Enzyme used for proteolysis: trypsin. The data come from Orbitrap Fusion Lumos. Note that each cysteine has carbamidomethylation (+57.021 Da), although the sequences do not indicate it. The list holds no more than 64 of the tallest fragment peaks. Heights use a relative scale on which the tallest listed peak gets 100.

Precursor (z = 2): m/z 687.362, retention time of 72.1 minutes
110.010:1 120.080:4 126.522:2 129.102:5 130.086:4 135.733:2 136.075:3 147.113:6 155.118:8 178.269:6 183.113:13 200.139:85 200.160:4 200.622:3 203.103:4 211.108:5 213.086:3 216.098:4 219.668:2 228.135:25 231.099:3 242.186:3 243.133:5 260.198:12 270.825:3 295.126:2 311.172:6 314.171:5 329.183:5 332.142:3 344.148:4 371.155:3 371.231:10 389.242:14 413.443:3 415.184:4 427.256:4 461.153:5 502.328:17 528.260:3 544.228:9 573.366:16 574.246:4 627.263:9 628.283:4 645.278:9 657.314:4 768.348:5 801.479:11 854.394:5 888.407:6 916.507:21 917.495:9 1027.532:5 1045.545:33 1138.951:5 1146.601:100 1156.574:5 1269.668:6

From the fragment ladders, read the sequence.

The precursor appears at m/z 687.362 with charge 2+; its neutral mass is 1372.709 Da.

y ions read from the C-terminal end; the starting point is water plus a proton (19.018):
y1 147.113: +128.095 = K
y2 260.198: +113.085 = L/I
y3 389.242: +129.044 = E
y4 502.328: +113.086 = L/I
y5 573.366: +71.038 = A
y7 801.479: +228.113 = a mass that would fit D + L/I, or E + V, or M + P
y8 916.507: +115.028 = D
y9 1045.545: +129.038 = E
y10 1146.601: +101.056 = T
Whole peptide (MH+) minus the last y ion: 227.12 = a mass that would fit L/I + N, or Q + V

In the b series, reading runs from the N-terminus and begins at a proton (1.007):
b2 228.135: +227.128 = a mass that would fit A + R, or L/I + N, or Q + V
b3 329.183: +101.048 = T

What the steps support is (227.128 Da)TED(228.113 Da)ALELK; they leave the rest open. Any L could be I.

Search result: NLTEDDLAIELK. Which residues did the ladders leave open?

- NL: calculated 227.127, observed 227.128
- DL: calculated 228.111, observed 228.113
Peptide mass: 1372.709 Da (calculated).

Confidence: 99%
Peak annotations:
y10+ 1146.601
a2+ 200.139
y9+ 1045.545
b2+ 228.135
y8+ 916.507
y4+ 502.328
y5+ 573.366
y3+ 389.242
y2+ 260.198
y7+ 801.479
y3-H2O+ 371.231
y1+ 147.113
b3-H2O+ 311.172
b3+ 329.183
y9-H2O+ 1027.532
TEDD internal 461.153
y1-H2O+ 129.102
AIE internal 314.171
b8-H2O+ 854.394
IE internal 243.133
b2-NH3+ 211.108
TE-CO internal 203.103
DDL internal 344.148
LAIE internal 427.256
DDLA internal 415.184
y1-NH3+ 130.086
TE internal 231.099
y2-H2O+ 242.186
TE-H2O internal 213.086